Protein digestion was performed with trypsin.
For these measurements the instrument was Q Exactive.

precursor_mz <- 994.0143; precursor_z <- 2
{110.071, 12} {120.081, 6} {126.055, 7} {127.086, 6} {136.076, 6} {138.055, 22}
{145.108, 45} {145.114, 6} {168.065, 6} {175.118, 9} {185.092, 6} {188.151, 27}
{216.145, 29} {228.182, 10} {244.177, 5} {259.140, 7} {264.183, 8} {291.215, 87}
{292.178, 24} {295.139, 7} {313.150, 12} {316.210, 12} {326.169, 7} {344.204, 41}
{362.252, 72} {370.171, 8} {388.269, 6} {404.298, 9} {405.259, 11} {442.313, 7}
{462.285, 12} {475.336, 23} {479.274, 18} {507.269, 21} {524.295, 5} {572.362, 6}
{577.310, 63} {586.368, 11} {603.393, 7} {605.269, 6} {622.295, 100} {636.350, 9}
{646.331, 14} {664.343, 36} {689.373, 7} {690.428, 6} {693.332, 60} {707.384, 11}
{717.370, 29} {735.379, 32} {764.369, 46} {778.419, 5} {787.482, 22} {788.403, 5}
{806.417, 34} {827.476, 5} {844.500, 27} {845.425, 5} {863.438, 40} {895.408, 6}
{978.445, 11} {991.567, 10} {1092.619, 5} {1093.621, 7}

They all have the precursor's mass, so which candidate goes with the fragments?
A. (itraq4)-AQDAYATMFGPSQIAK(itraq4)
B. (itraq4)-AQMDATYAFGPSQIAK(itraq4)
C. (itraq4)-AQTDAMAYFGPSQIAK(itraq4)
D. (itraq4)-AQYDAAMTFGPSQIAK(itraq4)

D: (itraq4)-AQYDAAMTFGPSQIAK(itraq4).

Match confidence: 0.99
Interpreted peaks: y1 (291.215), y2 (362.252), y3 (475.336), y4 (603.393), y5 (690.428), y6 (787.482), y7 (844.500), y8 (991.567), y9 (1092.619), b1 (216.145), b2 (344.204), b3 (507.269), b4 (622.295), b5 (693.332), b6 (764.369), b7 (895.408), y4-NH3 (586.368), y7-NH3 (827.476), b4-NH3 (605.269), b8-H2O (978.445), a1 (188.151), a2 (316.210), a3 (479.274), PS internal (185.092), PSQ-H2O internal (295.139), PSQ internal (313.150), GPSQ internal (370.171), Imm-F (120.081), Imm-Y (136.076), tag ion (145.108), y9 M+1 (1093.621)